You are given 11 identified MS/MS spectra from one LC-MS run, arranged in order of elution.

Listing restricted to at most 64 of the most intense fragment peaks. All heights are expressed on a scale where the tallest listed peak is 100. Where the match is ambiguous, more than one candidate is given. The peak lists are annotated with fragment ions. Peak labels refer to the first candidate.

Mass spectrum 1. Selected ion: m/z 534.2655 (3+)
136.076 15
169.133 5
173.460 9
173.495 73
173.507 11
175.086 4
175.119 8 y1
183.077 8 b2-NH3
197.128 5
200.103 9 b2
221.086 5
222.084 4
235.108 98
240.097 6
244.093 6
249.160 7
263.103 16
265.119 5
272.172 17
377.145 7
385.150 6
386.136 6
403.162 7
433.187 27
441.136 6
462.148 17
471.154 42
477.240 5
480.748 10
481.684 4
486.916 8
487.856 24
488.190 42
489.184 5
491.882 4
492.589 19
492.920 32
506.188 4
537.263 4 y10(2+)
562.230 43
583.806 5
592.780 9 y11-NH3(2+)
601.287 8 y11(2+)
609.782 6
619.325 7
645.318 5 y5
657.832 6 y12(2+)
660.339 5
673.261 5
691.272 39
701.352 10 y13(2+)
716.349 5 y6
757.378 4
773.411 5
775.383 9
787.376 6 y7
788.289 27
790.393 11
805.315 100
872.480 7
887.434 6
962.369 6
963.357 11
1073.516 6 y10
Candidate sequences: {"AQSLQSAQAAHDAFR": "high"}
Modified residues: none; Formula: C67H105N23O23; Calculated mass: 1599.7754 Da; Matched intensity: 9%

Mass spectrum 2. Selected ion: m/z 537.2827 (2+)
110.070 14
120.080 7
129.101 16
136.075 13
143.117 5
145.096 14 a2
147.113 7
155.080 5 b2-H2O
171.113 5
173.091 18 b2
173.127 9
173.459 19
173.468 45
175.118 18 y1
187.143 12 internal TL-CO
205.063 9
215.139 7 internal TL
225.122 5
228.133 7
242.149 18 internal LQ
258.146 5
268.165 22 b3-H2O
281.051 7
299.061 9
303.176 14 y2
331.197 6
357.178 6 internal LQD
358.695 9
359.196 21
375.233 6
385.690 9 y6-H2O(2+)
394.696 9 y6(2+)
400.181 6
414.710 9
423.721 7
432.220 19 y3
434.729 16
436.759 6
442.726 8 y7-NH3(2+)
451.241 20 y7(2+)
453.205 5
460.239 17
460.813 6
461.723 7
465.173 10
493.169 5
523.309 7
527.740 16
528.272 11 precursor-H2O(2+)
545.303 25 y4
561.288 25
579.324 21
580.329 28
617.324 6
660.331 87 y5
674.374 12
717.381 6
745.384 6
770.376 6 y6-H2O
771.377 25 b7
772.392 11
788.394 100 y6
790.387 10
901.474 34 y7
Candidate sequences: {"ATLQDLEQR": "very high"}
Modified residues: none; Formula: C44H76N14O17; Calculated mass: 1072.5513 Da; Matched intensity: 51%
Apparently also in the isolation window: DGLNITPSEK, 2+, precursor 537.28. Ions: 147.113: y1, 400.181: b4, 460.239: y4, 561.288: y5, 674.374: y6

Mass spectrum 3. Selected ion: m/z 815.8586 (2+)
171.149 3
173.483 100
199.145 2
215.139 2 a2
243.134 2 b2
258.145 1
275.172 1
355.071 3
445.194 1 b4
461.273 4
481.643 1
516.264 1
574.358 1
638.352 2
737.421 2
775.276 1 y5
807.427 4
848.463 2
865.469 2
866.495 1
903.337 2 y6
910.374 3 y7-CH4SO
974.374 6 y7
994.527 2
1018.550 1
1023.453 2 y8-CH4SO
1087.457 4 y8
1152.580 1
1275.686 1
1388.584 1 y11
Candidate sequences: {"LESDVLAQM(+15.99)EYC(+58.01)R": "high"}
Modified residues: oxidation on M9 and carboxymethylation on C12; Formula: C67H107N17O26S2; Calculated mass: 1629.7015 Da; Matched intensity: 16%

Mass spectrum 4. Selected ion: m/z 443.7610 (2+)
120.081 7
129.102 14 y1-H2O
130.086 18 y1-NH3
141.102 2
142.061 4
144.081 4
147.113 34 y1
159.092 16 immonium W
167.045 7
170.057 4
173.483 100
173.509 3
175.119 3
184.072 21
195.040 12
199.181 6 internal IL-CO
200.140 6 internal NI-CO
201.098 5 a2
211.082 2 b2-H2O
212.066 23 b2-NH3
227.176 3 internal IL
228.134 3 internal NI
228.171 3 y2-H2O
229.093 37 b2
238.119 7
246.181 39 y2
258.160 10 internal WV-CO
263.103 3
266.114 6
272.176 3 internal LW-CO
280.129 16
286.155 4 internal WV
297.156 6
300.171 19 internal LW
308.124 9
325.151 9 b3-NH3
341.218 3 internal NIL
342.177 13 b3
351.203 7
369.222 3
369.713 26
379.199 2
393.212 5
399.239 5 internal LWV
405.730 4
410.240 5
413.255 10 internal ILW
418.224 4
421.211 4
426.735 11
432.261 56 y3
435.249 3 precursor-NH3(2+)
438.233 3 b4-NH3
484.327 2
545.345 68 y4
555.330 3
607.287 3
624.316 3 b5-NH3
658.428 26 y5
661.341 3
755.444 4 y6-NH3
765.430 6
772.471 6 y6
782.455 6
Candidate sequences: {"NNILWVK": "very high"}
Modified residues: none; Formula: C42H67N11O10; Calculated mass: 885.5072 Da; Matched intensity: 60%

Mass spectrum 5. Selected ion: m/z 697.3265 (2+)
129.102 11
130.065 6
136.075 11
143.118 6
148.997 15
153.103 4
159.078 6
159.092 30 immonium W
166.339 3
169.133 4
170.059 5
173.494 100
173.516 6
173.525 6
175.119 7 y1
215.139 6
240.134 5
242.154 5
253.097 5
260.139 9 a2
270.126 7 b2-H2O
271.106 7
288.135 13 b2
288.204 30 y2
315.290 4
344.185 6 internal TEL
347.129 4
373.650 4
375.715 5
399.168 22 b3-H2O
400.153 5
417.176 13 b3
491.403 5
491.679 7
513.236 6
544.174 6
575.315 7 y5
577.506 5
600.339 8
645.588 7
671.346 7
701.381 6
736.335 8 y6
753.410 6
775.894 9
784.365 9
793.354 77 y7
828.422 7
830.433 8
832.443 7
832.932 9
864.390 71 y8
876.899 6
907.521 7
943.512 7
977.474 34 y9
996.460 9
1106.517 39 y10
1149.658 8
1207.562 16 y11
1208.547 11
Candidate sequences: {"WTELAGC(+58.01)TADLR": "very high"}
Modified residues: carboxymethylation on C7; Formula: C59H92N16O21S; Calculated mass: 1392.6344 Da; Matched intensity: 50%

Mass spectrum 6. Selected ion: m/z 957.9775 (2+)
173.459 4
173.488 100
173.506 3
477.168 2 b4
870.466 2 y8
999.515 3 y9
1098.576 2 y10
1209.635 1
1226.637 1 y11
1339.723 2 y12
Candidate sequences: {"VC(+58.01)SEVLQVEPDNVNALK": "high"}
Modified residues: carboxymethylation on C2; Formula: C81H135N21O30S; Calculated mass: 1913.9404 Da; Matched intensity: 11%

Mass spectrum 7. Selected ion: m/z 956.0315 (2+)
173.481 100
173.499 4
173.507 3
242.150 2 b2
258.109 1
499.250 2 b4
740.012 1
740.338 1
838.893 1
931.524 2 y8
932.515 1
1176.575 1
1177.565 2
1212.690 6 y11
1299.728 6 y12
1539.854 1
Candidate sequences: {"LQQEISPALSNLQQTLK": "high"}
Modified residues: none; Formula: C83H143N23O28; Calculated mass: 1910.0473 Da; Matched intensity: 13%

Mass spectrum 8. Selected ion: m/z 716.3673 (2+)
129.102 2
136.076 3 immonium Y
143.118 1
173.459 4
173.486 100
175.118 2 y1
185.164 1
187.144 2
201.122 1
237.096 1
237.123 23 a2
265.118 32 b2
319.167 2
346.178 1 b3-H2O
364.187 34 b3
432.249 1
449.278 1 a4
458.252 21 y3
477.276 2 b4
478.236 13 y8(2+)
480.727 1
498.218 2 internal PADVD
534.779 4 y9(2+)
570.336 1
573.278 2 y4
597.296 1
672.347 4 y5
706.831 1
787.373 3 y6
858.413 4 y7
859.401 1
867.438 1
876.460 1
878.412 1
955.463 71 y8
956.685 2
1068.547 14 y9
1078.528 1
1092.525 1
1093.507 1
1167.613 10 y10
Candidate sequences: {"TYVLPADVDPWR": "very high"}
Modified residues: none; Formula: C67H98N16O19; Calculated mass: 1430.7194 Da; Matched intensity: 65%

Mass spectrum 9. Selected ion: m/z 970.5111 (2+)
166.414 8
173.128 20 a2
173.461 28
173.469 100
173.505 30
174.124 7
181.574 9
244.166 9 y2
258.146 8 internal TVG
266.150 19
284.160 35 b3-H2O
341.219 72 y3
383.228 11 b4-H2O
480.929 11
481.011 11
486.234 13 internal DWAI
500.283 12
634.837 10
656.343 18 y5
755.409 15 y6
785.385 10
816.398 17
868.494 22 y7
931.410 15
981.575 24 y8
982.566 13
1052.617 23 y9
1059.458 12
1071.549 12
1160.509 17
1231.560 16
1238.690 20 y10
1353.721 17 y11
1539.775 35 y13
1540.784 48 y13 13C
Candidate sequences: {"VTTVGEDWAILVWEPPK": "very high"}
Modified residues: none; Formula: C92H138N20O26; Calculated mass: 1939.0091 Da; Matched intensity: 52%

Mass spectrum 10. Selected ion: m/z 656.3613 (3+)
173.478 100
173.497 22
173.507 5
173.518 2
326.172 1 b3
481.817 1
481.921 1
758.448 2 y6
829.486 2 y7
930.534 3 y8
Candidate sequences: {"DPLVLEEQLTADEILIR": "high"}
Modified residues: none; Formula: C87H147N21O30; Calculated mass: 1966.0623 Da; Matched intensity: 6%

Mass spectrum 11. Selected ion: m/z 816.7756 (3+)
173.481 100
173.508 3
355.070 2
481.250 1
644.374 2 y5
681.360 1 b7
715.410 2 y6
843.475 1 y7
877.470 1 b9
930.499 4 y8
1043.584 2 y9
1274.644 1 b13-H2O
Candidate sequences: {"VLGNEPAPVNAETLLSQAVEQLR": "high"}
Modified residues: none; Formula: C106H178N30O36; Calculated mass: 2447.3020 Da; Matched intensity: 13%

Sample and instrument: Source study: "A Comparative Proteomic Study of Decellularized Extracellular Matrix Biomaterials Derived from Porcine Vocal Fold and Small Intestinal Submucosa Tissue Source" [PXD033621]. The sample under study is from Sus scrofa. The study compares the proteomes of decellularized extracellular matrix (dECM) biomaterials from two porcine tissue sources. Native vocal fold tissue, vocal fold dECM, and a commercial small intestinal submucosa dECM were each analysed in six runs. The sample: material: vocal fold; treatment: decellularized. The peptides come from proteins digested with trypsin. Source instrument: Orbitrap Fusion.